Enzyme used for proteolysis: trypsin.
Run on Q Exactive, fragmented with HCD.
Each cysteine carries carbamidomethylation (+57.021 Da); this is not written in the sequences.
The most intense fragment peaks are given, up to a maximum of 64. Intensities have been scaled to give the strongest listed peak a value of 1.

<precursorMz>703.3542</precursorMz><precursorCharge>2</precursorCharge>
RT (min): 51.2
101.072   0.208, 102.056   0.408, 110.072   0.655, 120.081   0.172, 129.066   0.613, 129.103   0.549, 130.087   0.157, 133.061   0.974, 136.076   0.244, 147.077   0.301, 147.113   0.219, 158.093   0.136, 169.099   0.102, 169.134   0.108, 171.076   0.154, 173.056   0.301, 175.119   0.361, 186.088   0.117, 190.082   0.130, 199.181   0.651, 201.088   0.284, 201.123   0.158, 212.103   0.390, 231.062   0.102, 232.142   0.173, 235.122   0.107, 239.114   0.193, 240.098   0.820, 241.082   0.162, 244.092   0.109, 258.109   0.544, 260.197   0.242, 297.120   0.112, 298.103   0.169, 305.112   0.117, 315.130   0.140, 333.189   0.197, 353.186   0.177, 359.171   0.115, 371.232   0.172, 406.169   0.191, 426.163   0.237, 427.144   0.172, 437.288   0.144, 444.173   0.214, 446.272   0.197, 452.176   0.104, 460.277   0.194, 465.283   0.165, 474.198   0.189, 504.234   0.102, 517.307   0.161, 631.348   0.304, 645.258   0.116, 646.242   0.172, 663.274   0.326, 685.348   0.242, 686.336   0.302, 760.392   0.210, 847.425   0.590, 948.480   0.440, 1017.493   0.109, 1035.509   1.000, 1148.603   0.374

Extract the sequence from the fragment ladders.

The 2+ precursor at m/z 703.3542 corresponds to a neutral mass of 1404.694 Da.

y ions read from the C-terminal end; the starting point is water plus a proton (19.018):
y1 175.119: +156.101 = R
y2 232.142: +57.023 = G
y3 333.189: +101.047 = T
y4 446.272: +113.083 = L/I
y5 517.307: +71.035 = A
y6 631.348: +114.041 = N
y7 760.392: +129.044 = E
y8 847.425: +87.033 = S
y9 948.480: +101.055 = T
y10 1035.509: +87.029 = S
y11 1148.603: +113.094 = L/I
MH+ - last y ion: 257.10 = a gap (could be A + W, or C(+57.02) + P, or E + Q, in either order)

These steps get as far as [257.10]LSTSENALTGR, leaving the gaps open. Leu and Ile weigh the same, so both are written L.

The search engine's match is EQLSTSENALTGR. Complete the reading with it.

EQ accounts for the 257.10 gap (calc. 257.101).
Its calculated mass is 1404.684 Da, and the precursor gives 1404.694.

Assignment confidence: almost certain
Peaks accounted for:
m/z 1035.509: y10
m/z 240.098: b2-H2O
m/z 847.425: y8
m/z 258.109: b2
m/z 948.480: y9
m/z 102.056: a1
m/z 1148.603: y11
m/z 175.119: y1
m/z 631.348: y6
m/z 760.392: y7
m/z 101.072: immonium Q
m/z 333.189: y3
m/z 446.272: y4
m/z 353.186: b3-H2O
m/z 232.142: y2
m/z 241.082: b2-NH3
m/z 517.307: y5
m/z 315.130: internal-ENA
m/z 158.093: y1-NH3
m/z 297.120: internal-ENA-H2O
m/z 1017.493: y10-H2O